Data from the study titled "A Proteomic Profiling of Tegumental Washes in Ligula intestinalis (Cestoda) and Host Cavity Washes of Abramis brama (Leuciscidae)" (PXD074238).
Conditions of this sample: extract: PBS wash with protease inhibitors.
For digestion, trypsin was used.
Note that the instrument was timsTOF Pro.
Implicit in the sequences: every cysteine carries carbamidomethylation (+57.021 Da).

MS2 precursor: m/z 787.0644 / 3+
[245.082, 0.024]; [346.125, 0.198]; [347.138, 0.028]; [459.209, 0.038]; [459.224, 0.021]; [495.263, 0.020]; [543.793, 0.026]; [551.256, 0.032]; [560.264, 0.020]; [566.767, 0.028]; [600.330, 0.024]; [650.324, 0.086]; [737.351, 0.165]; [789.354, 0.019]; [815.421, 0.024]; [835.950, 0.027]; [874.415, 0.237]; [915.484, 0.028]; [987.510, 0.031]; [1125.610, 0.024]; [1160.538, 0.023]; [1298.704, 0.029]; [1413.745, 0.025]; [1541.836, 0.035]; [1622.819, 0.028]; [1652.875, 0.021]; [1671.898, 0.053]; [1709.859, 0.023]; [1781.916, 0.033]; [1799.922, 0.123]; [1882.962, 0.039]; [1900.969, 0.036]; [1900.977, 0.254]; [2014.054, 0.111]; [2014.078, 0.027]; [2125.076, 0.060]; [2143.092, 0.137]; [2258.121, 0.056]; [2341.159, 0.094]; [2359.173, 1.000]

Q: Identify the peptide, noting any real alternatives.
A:
  TDEITEDKDVLILHSVNFDR (fairly confident, 95%)

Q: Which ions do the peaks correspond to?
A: precursor = 2359.173 | y16 = 1900.977 | y7 = 874.415 | b3 = 346.125 | y6 = 737.351 | y18 = 2143.092 | y15 = 1799.922 | y17 = 2014.054 | y5 = 650.324 | y18-18 = 2125.076 | y19 = 2258.121 | y16-18 = 1882.962 | b4 = 459.209 | y15-18 = 1781.916 | y4 = 551.256 | y8 = 987.510 | b14 = 1622.819 | y14^2 = 835.950 | b15 = 1709.859 | y14-18 = 1652.875

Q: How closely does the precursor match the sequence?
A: With a calculated m/z of 787.0640, the error comes to +0.4 ppm.

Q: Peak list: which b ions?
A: b3, b4, b14 and b15.

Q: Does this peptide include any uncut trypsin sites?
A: 1: after K8.

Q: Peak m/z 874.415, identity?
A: m/z 874.415 is y7: the last 7 residues (HSVNFDR), charge 1+.